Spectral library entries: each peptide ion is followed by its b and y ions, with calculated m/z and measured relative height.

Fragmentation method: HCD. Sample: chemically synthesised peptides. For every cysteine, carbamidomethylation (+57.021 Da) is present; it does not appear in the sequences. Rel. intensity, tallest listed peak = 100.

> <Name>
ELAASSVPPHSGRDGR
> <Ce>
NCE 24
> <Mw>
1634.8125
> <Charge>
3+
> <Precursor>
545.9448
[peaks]
175.119 (int. 1.7) y1
232.140 (int. 7.4) y2
243.134 (int. 20.7) b2
314.171 (int. 12.0) b3
385.208 (int. 4.6) b4
392.694 (int. 1.1) y7^2
472.240 (int. 2.7) b5
489.747 (int. 93.6) y9^2
503.268 (int. 1.7) y4
539.281 (int. 21.8) y10^2
559.272 (int. 1.4) b6
567.283 (int. 6.5) b12^2
582.797 (int. 54.1) y11^2
626.313 (int. 100.0) y12^2
658.341 (int. 1.2) b7
661.832 (int. 62.2) y13^2
697.350 (int. 82.8) y14^2
702.847 (int. 2.1) b14^2
753.892 (int. 1.2) y15^2

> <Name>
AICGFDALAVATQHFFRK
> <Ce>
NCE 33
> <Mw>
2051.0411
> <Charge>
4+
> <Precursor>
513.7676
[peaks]
147.113 (int. 15.3) y1
185.128 (int. 16.7) b2
303.214 (int. 5.4) y2
345.159 (int. 8.3) b3
367.708 (int. 10.9) y5^2
402.181 (int. 3.5) b4
431.738 (int. 5.6) y6^2
450.282 (int. 14.7) y3
482.262 (int. 32.3) y7^2
517.780 (int. 79.4) y8^2
549.249 (int. 2.1) b5
567.314 (int. 61.6) y9^2
597.351 (int. 24.5) y4
602.833 (int. 100.0) y10^2
659.375 (int. 18.0) y11^2
664.276 (int. 18.0) b6
694.893 (int. 5.3) y12^2
734.410 (int. 44.7) y5
752.407 (int. 5.0) y13^2
825.941 (int. 1.3) y14^2
848.397 (int. 5.1) b8
862.468 (int. 16.3) y6
963.516 (int. 17.5) y7
1034.553 (int. 23.6) y8
1133.621 (int. 4.8) y9
1204.659 (int. 1.6) y10

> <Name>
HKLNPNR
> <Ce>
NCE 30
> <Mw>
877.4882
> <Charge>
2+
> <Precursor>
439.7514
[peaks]
175.119 (int. 15.0) y1
266.161 (int. 21.9) b2
371.222 (int. 19.8) y6^2
379.245 (int. 4.8) b3
386.215 (int. 12.8) y3
500.258 (int. 18.5) y4
613.342 (int. 100.0) y5
704.384 (int. 2.0) b6
741.437 (int. 39.4) y6

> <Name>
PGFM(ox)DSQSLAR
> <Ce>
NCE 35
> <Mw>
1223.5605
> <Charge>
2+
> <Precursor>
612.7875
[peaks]
155.081 (int. 100.0) b2
175.119 (int. 85.8) y1
246.156 (int. 15.2) y2
302.150 (int. 29.1) b3
446.272 (int. 20.4) y4
449.185 (int. 9.7) b4
462.216 (int. 8.9) y8^2
535.750 (int. 9.3) y9^2
574.331 (int. 7.4) y5
661.363 (int. 63.3) y6
776.390 (int. 60.9) y7
923.425 (int. 29.5) y8
1127.515 (int. 28.8) y10

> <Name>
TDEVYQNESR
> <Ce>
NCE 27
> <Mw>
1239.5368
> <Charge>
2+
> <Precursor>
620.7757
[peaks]
175.119 (int. 3.1) y1
217.082 (int. 41.5) b2
262.151 (int. 8.6) y2
346.124 (int. 65.8) b3
391.194 (int. 5.1) y3
398.683 (int. 3.6) y6^2
445.193 (int. 23.7) b4
448.217 (int. 1.9) y7^2
505.237 (int. 20.6) y4
512.738 (int. 2.3) y8^2
570.252 (int. 1.2) y9^2
608.256 (int. 3.5) b5
633.295 (int. 34.3) y5
736.315 (int. 2.5) b6
796.358 (int. 100.0) y6
850.358 (int. 1.3) b7
895.427 (int. 29.9) y7
1024.469 (int. 18.9) y8
1139.496 (int. 2.2) y9

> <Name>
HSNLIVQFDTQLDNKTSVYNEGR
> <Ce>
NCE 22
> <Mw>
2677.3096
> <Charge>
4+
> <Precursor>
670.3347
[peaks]
232.140 (int. 4.6) y2
283.158 (int. 25.1) b5^2
319.648 (int. 17.5) y5^2
332.692 (int. 40.1) b6^2
361.183 (int. 6.6) y3
369.182 (int. 8.4) y6^2
396.722 (int. 19.5) b7^2
412.698 (int. 3.2) y7^2
452.225 (int. 41.7) b4
463.222 (int. 1.6) y8^2
470.256 (int. 15.7) b8^2
475.226 (int. 26.2) y4
508.586 (int. 2.1) y13^3
527.769 (int. 3.2) b9^2
542.269 (int. 8.7) y14^3
565.309 (int. 100.0) b5
578.293 (int. 16.2) b10^2
584.291 (int. 8.7) y10^2
585.300 (int. 6.2) b15^3
618.983 (int. 6.2) b16^3
629.634 (int. 9.4) y16^3
638.289 (int. 68.1) y5
641.805 (int. 35.5) y11^2
642.323 (int. 45.0) b11^2
664.378 (int. 54.9) b6
672.320 (int. 19.2) y17^3
698.347 (int. 39.7) y12^2
698.865 (int. 31.4) b12^2
705.343 (int. 13.1) y18^3
737.358 (int. 18.0) y6
762.376 (int. 22.2) y13^2
792.436 (int. 38.0) b7
812.900 (int. 26.1) y14^2
813.400 (int. 33.2) b14^2
824.390 (int. 14.0) y7
870.413 (int. 54.4) y15^2
877.447 (int. 3.1) b15^2
925.437 (int. 6.6) y8
927.971 (int. 7.3) b16^2
939.505 (int. 5.3) b8
943.948 (int. 75.1) y16^2
971.487 (int. 14.8) b17^2
1007.977 (int. 36.6) y17^2
1021.021 (int. 14.0) b18^2
1054.532 (int. 7.7) b9
1057.511 (int. 14.1) y18^2
1283.638 (int. 2.1) b11

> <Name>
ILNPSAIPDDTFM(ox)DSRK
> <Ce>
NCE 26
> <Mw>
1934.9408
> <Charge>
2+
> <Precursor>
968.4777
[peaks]
227.175 (int. 5.0) b2
341.218 (int. 18.7) b3
390.246 (int. 3.6) y3
596.340 (int. 27.7) b6
709.424 (int. 34.0) b7
798.372 (int. 66.9) y14^2
855.394 (int. 44.2) y15^2
900.424 (int. 9.8) y7
911.936 (int. 4.1) y16^2
1227.531 (int. 100.0) y10
1340.615 (int. 6.8) y11

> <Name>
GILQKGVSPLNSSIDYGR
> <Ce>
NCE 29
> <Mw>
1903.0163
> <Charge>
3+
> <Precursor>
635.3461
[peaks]
171.113 (int. 24.7) b2
175.119 (int. 6.1) y1
232.140 (int. 7.8) y2
284.197 (int. 14.4) b3
312.161 (int. 3.2) y5^2
392.240 (int. 3.8) b8^2
395.204 (int. 67.7) y3
412.255 (int. 6.9) b4
440.766 (int. 24.3) b9^2
497.308 (int. 2.4) b10^2
510.231 (int. 76.5) y4
554.330 (int. 4.0) b11^2
561.283 (int. 24.6) y10^2
597.846 (int. 6.7) b12^2
604.799 (int. 13.4) y11^2
623.315 (int. 63.1) y5
696.440 (int. 28.5) b7
710.347 (int. 67.0) y6
746.891 (int. 14.2) y14^2
783.472 (int. 56.1) b8
797.379 (int. 83.9) y7
810.921 (int. 6.3) y15^2
867.463 (int. 15.5) y16^2
880.525 (int. 1.9) b9
911.422 (int. 100.0) y8
993.609 (int. 21.4) b10
1024.506 (int. 14.3) y9
1107.652 (int. 3.7) b11
1121.559 (int. 10.9) y10
1208.591 (int. 5.0) y11
1364.680 (int. 5.4) y13

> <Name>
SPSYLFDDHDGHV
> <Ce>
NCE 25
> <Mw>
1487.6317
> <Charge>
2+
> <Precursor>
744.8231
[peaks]
185.092 (int. 26.5) b2
255.145 (int. 8.0) y2
272.124 (int. 21.1) b3
312.167 (int. 12.9) y3
427.194 (int. 9.8) y4
435.187 (int. 26.6) b4
527.733 (int. 5.4) y9^2
548.271 (int. 36.1) b5
564.253 (int. 17.2) y5
609.265 (int. 17.1) y10^2
652.781 (int. 43.7) y11^2
679.279 (int. 22.7) y6
686.284 (int. 62.8) b12^2
701.307 (int. 41.0) y12^2
794.306 (int. 40.2) y7
810.367 (int. 7.9) b7
925.394 (int. 5.9) b8
941.375 (int. 100.0) y8
1054.459 (int. 66.8) y9
1062.453 (int. 4.2) b9
1177.480 (int. 7.0) b10
1217.522 (int. 21.6) y10
1234.501 (int. 4.2) b11
1304.554 (int. 30.0) y11

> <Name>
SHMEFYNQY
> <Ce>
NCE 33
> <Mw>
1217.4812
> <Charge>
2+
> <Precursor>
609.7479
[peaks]
182.081 (int. 34.8) y1
225.098 (int. 67.0) b2
310.140 (int. 6.0) y2
316.628 (int. 0.7) b5^2
356.139 (int. 44.4) b3
424.183 (int. 2.2) y3
455.182 (int. 2.7) b7^2
485.181 (int. 75.3) b4
519.211 (int. 3.0) b8^2
632.250 (int. 100.0) b5
795.313 (int. 33.4) b6
909.356 (int. 11.4) b7
1037.415 (int. 4.4) b8

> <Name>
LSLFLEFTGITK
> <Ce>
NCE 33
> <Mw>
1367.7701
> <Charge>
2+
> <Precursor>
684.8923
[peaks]
147.113 (int. 35.9) y1
201.123 (int. 72.6) b2
248.160 (int. 26.6) y2
314.207 (int. 21.8) b3
418.266 (int. 19.1) y4
461.276 (int. 15.0) b4
519.314 (int. 25.9) y5
666.382 (int. 46.1) y6
795.425 (int. 83.3) y7
908.509 (int. 100.0) y8
1055.577 (int. 69.2) y9
1168.661 (int. 21.7) y10
1255.693 (int. 18.2) y11

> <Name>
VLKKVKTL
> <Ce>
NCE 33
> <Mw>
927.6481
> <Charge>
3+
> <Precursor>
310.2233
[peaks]
132.102 (int. 60.7) y1
233.150 (int. 42.8) y2
358.755 (int. 55.6) y6^2
361.245 (int. 80.6) y3
469.350 (int. 35.3) b4
588.408 (int. 100.0) y5
716.503 (int. 56.9) y6